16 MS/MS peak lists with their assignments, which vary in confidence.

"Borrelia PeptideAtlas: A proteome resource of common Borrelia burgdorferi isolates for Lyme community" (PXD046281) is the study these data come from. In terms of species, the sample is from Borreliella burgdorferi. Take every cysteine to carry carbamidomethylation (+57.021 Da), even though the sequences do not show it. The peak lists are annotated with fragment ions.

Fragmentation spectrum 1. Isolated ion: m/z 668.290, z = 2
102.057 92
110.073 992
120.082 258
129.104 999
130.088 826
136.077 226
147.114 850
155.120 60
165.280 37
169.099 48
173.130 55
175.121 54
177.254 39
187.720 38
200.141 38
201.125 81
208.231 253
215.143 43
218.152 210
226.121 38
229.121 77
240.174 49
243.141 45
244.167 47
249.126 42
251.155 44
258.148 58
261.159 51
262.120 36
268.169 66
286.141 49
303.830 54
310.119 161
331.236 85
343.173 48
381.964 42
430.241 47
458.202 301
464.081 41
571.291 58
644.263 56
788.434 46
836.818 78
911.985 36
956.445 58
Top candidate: no confident match

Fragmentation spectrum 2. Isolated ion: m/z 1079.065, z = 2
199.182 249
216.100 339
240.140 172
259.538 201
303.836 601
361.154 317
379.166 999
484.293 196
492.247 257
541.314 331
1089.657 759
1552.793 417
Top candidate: no peptide assigned

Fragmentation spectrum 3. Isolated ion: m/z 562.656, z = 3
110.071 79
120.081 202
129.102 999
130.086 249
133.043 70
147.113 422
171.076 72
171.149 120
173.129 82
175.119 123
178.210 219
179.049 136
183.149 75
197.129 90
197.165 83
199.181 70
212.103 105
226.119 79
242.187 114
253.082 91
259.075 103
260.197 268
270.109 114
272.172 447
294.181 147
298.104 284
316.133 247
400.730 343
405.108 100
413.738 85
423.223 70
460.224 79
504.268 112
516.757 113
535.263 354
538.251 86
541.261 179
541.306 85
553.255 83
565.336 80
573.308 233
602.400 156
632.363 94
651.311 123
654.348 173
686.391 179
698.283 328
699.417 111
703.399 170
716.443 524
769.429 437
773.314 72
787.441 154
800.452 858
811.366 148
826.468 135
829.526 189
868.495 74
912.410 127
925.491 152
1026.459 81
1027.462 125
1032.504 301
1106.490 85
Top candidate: unidentified

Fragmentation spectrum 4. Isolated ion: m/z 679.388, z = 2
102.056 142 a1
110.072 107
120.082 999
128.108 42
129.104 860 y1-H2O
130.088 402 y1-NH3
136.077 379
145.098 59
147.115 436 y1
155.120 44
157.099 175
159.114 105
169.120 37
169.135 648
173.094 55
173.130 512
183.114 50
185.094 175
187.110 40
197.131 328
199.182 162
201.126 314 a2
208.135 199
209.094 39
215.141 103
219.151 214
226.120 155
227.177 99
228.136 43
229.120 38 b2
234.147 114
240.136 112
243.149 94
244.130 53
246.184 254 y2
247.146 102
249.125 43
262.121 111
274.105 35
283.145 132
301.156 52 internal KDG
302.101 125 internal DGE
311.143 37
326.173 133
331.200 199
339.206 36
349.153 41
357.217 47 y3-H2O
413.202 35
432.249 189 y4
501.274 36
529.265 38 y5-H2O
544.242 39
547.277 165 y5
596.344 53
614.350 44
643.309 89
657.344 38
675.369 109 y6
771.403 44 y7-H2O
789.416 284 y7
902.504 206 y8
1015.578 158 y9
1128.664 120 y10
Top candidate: [Acetyl]-SVLLINKDGEVK with an M+1 precursor
Match probability: 0.99
Lower-ranked matches: none

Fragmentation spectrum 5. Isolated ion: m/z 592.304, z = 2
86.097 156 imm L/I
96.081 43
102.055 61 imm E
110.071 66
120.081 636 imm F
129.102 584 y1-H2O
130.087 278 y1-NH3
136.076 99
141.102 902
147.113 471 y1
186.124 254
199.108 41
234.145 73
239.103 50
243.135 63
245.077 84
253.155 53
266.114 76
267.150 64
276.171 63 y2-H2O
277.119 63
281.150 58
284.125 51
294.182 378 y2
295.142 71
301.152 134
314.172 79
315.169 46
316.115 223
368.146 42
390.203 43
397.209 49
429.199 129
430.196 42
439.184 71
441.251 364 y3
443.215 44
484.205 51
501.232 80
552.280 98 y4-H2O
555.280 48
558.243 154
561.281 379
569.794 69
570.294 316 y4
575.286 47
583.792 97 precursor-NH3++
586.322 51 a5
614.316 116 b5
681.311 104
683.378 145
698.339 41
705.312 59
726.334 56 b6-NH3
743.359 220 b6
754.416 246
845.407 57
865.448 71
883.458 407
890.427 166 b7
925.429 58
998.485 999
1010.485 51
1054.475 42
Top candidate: [Acetyl]-KITDNEFFK
Match probability: 0.99
Lower-ranked matches: none

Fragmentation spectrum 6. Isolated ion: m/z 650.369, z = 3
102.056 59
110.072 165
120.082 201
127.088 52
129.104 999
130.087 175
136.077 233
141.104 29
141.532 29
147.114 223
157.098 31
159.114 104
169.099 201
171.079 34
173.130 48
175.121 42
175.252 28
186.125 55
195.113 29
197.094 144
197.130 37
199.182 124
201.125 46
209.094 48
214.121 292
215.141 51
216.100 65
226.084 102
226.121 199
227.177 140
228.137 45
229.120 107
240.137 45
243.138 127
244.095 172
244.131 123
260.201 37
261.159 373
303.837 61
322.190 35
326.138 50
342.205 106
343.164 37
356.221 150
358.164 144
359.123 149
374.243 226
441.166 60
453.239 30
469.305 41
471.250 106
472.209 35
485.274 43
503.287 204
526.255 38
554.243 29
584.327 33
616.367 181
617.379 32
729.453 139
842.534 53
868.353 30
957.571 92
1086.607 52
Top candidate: not identified

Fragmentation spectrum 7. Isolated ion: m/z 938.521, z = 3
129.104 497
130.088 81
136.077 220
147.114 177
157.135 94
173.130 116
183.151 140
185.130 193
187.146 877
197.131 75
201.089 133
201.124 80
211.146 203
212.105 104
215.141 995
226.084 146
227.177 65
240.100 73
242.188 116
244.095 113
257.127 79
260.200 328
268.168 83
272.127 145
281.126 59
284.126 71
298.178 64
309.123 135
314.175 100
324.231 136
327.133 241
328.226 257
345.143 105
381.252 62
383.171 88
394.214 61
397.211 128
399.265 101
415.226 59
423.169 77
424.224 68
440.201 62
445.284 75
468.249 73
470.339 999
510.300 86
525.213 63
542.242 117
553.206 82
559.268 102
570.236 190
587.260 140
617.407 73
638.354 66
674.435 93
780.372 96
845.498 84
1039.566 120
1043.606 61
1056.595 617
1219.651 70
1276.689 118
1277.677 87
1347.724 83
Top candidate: no peptide assigned

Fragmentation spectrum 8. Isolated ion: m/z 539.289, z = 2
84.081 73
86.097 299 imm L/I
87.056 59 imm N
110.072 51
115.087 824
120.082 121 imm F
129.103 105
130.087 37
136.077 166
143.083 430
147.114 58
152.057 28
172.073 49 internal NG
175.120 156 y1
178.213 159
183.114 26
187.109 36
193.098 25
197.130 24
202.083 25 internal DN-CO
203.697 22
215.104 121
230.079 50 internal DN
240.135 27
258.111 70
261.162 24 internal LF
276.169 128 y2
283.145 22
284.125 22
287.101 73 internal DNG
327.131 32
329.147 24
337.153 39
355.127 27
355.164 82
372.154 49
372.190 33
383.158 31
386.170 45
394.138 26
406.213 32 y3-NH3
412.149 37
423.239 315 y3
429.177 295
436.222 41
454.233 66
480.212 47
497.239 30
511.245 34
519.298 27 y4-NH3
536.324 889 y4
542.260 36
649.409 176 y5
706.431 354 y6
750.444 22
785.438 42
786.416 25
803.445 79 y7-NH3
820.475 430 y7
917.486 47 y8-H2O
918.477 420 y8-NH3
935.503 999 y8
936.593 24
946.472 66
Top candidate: [Acetyl]-VDNGILFTR with an M+1 precursor
Match probability: 0.90
Lower-ranked matches: none

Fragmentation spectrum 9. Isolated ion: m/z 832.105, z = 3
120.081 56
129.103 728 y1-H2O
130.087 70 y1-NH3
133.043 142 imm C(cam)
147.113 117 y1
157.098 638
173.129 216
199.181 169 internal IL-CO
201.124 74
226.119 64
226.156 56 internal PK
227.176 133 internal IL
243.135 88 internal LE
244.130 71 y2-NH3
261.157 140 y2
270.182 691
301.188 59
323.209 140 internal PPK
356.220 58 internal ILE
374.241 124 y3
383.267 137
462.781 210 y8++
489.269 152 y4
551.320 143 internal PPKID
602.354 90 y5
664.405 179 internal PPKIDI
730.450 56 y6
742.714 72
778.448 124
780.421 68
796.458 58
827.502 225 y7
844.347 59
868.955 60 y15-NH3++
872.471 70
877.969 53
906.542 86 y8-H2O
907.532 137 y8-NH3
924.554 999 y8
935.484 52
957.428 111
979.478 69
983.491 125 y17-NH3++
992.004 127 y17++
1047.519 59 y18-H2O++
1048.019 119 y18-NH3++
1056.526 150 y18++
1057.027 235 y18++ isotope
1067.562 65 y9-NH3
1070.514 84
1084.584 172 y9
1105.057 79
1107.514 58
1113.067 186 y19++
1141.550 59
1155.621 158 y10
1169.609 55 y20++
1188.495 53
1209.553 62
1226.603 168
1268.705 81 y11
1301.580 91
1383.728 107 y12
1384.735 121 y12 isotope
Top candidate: [Acetyl]-IILENDQNKDLACPPKIDINK with an M+1 precursor
Match probability: 0.98
Lower-ranked matches: none

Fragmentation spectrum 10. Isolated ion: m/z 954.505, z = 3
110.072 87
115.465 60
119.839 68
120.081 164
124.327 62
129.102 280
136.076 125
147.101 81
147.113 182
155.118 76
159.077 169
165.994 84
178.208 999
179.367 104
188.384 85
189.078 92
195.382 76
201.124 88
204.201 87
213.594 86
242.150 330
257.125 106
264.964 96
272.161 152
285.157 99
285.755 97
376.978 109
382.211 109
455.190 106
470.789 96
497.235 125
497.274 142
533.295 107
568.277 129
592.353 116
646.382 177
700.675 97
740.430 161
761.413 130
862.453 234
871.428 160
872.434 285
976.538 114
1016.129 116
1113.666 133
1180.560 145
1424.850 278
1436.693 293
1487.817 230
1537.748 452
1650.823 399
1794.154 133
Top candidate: unidentified

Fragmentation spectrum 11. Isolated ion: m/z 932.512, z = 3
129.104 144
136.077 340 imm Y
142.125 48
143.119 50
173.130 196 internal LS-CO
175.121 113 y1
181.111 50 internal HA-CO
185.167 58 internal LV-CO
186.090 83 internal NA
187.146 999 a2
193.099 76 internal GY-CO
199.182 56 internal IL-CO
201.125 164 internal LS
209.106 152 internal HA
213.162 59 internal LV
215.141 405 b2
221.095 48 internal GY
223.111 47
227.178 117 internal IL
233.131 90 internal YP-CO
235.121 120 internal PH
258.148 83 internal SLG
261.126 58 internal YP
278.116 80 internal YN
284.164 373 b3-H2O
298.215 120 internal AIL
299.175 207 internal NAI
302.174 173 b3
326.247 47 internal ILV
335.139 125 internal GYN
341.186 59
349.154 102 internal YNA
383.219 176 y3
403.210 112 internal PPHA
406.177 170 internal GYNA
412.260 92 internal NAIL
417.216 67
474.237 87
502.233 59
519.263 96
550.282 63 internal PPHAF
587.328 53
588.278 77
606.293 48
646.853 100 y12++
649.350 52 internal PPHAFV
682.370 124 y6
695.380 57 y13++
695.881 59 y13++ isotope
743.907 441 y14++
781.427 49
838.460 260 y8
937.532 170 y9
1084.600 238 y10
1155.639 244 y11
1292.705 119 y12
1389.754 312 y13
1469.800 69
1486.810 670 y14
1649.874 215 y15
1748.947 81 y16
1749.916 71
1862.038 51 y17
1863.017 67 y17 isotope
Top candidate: TLSLGYNAILVYPPHAFVGVGLEHAR with an M+1 precursor
Match probability: 0.65
Lower-ranked matches: TLSLGYN[Deamidated]AILVYPPHAFVGVGLEHAR (0.20)
Either deamidation, or the instrument picked a heavier isotope.

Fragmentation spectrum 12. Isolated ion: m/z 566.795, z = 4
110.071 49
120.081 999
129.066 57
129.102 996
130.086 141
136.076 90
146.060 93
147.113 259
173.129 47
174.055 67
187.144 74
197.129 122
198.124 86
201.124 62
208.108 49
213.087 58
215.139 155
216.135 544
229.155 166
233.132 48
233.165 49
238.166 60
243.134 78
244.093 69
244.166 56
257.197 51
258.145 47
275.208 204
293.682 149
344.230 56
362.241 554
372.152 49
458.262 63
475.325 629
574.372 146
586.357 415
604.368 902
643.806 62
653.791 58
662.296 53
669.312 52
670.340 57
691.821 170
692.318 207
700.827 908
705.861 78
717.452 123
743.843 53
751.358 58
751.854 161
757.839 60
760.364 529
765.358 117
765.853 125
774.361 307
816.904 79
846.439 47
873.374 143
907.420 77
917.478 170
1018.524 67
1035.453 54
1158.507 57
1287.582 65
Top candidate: no peptide assigned

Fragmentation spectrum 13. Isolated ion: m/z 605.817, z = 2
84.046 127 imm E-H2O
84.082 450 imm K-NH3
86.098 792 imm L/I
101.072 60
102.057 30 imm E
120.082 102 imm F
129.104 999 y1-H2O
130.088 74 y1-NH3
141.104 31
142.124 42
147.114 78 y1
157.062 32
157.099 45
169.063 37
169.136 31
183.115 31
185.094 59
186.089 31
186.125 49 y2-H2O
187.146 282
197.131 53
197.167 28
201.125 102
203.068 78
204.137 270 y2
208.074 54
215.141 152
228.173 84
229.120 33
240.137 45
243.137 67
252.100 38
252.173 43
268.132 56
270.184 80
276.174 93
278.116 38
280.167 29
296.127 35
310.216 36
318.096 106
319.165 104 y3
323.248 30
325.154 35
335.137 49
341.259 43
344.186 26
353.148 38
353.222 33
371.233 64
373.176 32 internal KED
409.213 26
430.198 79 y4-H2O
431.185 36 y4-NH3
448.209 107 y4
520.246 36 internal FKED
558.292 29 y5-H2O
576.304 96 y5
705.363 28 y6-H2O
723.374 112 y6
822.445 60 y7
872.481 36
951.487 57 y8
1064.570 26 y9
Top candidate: [Acetyl]-TLEVFKEDGK with an M+3 precursor
Match probability: 0.99
Lower-ranked matches: none

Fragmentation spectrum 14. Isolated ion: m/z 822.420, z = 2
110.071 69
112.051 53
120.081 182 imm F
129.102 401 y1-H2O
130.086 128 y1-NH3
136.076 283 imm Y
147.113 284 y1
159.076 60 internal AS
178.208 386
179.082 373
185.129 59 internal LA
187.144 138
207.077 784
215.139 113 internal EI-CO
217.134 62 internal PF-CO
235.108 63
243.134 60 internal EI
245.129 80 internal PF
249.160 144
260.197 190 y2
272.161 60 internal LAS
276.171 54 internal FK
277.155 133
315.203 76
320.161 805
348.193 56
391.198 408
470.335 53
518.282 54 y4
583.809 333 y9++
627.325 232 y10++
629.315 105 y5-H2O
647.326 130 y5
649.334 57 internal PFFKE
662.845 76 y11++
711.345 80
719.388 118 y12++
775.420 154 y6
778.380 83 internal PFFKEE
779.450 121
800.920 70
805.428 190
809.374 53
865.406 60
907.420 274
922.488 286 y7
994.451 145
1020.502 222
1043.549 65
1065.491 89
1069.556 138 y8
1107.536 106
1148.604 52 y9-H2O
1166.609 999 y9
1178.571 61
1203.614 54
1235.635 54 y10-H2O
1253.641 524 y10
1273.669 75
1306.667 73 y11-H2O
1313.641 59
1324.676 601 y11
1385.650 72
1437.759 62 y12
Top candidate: [Acetyl]-YLASPFFKEEEIK with an M+1 precursor
Match probability: 0.99
Lower-ranked matches: none

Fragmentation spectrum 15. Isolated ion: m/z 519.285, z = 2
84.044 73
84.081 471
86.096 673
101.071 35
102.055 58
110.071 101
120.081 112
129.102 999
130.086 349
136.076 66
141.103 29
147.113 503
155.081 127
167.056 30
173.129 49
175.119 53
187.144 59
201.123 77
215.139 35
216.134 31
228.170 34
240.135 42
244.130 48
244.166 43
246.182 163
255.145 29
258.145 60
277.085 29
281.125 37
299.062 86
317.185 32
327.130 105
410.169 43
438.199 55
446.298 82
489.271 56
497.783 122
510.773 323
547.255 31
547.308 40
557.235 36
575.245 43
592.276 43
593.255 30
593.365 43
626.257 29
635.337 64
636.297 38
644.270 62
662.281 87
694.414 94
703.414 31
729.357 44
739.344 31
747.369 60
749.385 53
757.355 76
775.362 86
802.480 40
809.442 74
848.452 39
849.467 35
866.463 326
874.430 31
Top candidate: not identified

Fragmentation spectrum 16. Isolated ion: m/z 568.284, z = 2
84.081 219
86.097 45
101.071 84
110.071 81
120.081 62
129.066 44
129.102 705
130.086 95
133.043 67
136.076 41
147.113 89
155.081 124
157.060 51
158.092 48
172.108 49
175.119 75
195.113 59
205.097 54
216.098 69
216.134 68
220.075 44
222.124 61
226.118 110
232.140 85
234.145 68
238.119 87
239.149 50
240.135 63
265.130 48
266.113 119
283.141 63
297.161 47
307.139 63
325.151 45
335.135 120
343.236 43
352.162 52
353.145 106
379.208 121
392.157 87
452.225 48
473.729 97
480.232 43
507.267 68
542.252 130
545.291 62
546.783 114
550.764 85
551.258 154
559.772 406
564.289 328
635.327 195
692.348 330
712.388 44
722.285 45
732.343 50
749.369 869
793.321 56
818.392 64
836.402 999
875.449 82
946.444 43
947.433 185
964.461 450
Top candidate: unassigned